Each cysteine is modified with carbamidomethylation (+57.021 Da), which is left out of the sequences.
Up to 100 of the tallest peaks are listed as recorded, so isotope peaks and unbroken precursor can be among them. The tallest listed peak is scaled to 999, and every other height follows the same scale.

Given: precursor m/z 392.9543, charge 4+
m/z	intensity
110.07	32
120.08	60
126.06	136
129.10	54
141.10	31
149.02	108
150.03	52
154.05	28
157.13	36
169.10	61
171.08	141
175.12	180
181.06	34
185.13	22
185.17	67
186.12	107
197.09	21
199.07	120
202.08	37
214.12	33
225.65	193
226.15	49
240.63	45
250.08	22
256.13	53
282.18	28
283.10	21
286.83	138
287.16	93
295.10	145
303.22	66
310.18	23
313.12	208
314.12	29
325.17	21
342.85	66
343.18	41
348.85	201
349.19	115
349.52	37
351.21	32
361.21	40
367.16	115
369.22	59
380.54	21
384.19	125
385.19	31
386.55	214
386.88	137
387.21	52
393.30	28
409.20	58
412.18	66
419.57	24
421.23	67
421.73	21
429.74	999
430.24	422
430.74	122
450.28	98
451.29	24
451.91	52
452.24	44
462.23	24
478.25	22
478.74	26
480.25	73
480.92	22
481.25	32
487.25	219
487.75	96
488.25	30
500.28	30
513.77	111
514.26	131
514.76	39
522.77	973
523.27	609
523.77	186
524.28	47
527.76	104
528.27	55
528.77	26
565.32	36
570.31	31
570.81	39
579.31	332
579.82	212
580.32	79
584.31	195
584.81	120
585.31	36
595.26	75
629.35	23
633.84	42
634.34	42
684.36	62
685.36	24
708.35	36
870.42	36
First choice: [Gln->pyro-Glu]-QSNVIADHRDFKR - 99%
Mods: cyclisation to pyroglutamate on the N-terminus; Chemical formula: C67H105N23O21; Theoretical neutral mass: 1567.7855 Da; Mass error: +1.6 ppm; Bond coverage: 11 of 12; Protein: YLP motif-containing protein 1 (YLPM1, P49750); Residues whose order the peaks leave open: Q1-S2
Labelled peaks: 175.12 (y1), 303.22 (y2), 450.28 (y3), 225.65 (y3²⁺), 565.32 (y4), 361.21 (y5²⁺), 429.74 (y6²⁺), 286.83 (y6³⁺), 487.25 (y7²⁺), 325.17 (y7³⁺), 522.77 (y8²⁺), 348.85 (y8³⁺), 579.31 (y9²⁺), 386.55 (y9³⁺), 419.57 (y10³⁺), 199.07 (b2), 313.12 (b3), 412.18 (b4), 421.23 (y6-NH3²⁺), 478.25 (y7-H2O²⁺), 478.74 (y7-NH3²⁺), 513.77 (y8-H2O²⁺), 514.26 (y8-NH3²⁺), 570.31 (y9-H2O²⁺), 570.81 (y9-NH3²⁺), 181.06 (b2-H2O), 295.10 (b3-H2O), 171.08 (a2), 384.19 (a4), 157.13 (int(IA-CO)), 185.13 (int(IA)), 186.12 (int(NV-CO)), 202.08 (int(SN)), 214.12 (int(NV)), 409.20 (int(DHR)), 110.07 (imm. H), 120.08 (imm. F), 226.15 (y3²⁺ 13C), 287.16 (y6³⁺ 13C), 314.12 (b3 13C), 349.19 (y8³⁺ 13C), 349.52 (y8³⁺ 13C2), 385.19 (a4 13C), 386.88 (y9³⁺ 13C), 387.21 (y9³⁺ 13C2), 421.73 (y6-NH3²⁺ 13C), 430.24 (y6²⁺ 13C), 430.74 (y6²⁺ 13C2), 451.29 (y3 13C), 487.75 (y7²⁺ 13C), 488.25 (y7²⁺ 13C2), 514.76 (y8-NH3²⁺ 13C), 523.27 (y8²⁺ 13C), 523.77 (y8²⁺ 13C2), 579.82 (y9²⁺ 13C), 580.32 (y9²⁺ 13C2)

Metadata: The biological source of the sample is Homo sapiens. The protease here was trypsin. The data were collected using HCD fragmentation.